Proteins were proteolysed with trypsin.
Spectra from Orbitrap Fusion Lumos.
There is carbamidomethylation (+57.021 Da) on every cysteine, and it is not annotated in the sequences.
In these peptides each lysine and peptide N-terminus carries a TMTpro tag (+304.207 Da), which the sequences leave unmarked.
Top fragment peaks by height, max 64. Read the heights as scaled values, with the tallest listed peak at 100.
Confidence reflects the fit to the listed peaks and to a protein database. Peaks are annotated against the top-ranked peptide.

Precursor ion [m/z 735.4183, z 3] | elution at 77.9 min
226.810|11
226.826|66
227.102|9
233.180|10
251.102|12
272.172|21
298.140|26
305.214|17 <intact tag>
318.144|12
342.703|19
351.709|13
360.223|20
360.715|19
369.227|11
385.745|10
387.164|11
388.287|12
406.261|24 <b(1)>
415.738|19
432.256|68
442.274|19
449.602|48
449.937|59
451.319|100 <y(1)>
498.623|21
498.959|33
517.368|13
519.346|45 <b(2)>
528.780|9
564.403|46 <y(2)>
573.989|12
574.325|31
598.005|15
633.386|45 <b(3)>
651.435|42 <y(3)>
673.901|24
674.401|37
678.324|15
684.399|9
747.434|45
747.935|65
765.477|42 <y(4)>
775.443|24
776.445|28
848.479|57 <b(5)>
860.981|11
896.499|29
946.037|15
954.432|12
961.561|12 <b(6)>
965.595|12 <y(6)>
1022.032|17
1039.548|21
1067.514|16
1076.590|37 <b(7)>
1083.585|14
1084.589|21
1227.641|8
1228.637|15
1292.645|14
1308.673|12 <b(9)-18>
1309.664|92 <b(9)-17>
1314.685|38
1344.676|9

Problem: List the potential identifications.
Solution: TINSQLDYSLNSLK (confidence 0.99)

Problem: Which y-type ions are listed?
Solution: y1, y2, y3, y4 and y6.

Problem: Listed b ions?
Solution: b1, b2, b3, b5, b6 and b7.

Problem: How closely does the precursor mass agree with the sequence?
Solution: The theoretical value, m/z 735.4188, yields a relative error of -0.7 ppm.